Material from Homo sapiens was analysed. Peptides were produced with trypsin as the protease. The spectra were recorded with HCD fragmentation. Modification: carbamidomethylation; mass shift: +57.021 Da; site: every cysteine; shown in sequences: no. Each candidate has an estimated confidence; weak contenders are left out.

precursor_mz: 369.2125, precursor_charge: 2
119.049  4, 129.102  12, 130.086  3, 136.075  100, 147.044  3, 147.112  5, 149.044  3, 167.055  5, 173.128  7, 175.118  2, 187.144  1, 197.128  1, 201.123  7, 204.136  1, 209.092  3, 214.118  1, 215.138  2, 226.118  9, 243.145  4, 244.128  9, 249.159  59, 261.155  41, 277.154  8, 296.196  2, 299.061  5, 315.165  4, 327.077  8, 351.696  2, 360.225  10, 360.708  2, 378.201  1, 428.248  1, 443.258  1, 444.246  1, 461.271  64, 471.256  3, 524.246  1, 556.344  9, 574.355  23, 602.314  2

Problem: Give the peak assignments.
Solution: 147.112 -> y1 | 261.155 -> y2 | 360.225 -> y3 | 461.271 -> y4 | 574.355 -> y5 | 277.154 -> b2 | 378.201 -> b3 | 129.102 -> y1-H2O | 130.086 -> y1-NH3 | 243.145 -> y2-H2O | 244.128 -> y2-NH3 | 443.258 -> y4-H2O | 444.246 -> y4-NH3 | 556.344 -> y5-H2O | 249.159 -> a2 | 173.128 -> internal TV-CO | 187.144 -> internal LT-CO | 197.128 -> internal LT-H2O | 201.123 -> internal TV | 214.118 -> internal VN | 215.138 -> internal LT | 315.165 -> internal TVN | 428.248 -> internal LTVN | 136.075 -> immonium Y

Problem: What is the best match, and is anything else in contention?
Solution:
#1 YLTVNK - 99%

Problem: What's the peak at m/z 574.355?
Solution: At m/z 574.355: y5, corresponding to the last 5 residues (LTVNK), charge 1+.

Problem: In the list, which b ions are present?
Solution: b2 and b3.

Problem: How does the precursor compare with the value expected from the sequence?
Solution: -2.0 ppm, based on a calculated m/z of 369.2132.

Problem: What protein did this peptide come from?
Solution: Inositol 1,4,5-trisphosphate-gated calcium channel ITPR1 (ITPR1, Q14643), residues 131 to 136; number of other genes with the same peptide: 2.